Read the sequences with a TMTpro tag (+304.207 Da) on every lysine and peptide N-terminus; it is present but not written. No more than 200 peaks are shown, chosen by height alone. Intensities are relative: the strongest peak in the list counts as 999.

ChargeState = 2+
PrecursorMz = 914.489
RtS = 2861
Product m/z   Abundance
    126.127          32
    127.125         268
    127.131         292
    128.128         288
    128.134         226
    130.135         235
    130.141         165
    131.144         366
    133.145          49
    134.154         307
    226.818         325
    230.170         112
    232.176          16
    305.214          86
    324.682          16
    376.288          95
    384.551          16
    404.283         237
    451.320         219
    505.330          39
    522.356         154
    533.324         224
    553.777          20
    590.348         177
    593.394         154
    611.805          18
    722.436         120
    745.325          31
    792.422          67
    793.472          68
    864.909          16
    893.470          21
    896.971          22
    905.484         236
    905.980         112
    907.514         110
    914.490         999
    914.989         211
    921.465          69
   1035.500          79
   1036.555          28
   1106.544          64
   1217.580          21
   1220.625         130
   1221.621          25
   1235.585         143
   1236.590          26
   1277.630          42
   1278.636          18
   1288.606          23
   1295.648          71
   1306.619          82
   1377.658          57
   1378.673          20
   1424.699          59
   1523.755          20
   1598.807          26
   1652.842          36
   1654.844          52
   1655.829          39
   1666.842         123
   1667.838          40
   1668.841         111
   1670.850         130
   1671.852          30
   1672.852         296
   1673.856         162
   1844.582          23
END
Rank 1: VEGW[+15.9949]ENAEAAK - high, 90%
Formula: C68[13C]14H128N16[15N]4O26 | Matched intensity: 79% | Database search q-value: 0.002 | Measured neutral mass: 1826.963 Da
Peak annotations:
  126.127 tag reporter
  127.125 tag reporter
  127.131 tag reporter
  128.128 tag reporter
  128.134 tag reporter
  130.135 tag reporter
  130.141 tag reporter
  131.144 tag reporter
  133.145 tag reporter
  134.154 tag reporter
  305.214 tag ion
  376.288 a(1)
  404.283 b(1)
  451.320 y(1)
  505.330 a(2)
  522.356 y(2)
  533.324 b(2)
  590.348 b(3)
  593.394 y(3)
  722.436 y(4)
  792.422 b(4)
  793.472 y(5)
  893.470 a(5)
  905.484 precursor-H2O++
  905.980 precursor-H2O++ iso1
  907.514 y(6)
  914.490 precursor++
  914.989 precursor++ iso1
  921.465 b(5)
  1035.500 b(6)
  1036.555 y(7)
  1106.544 b(7)
  1217.580 b(8)-H2O
  1220.625 y(8)-H2O
  1221.621 y(8)-H2O iso1
  1235.585 b(8)
  1236.590 b(8) iso1
  1277.630 y(9)-H2O
  1278.636 y(9)-H2O iso1
  1288.606 b(9)-H2O
  1295.648 y(9)
  1306.619 b(9)
  1377.658 b(10)
  1378.673 b(10) iso1
  1424.699 y(10)

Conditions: The protein sample was treated with trypsin for digestion. Mass spectrometer used: Orbitrap Fusion Lumos.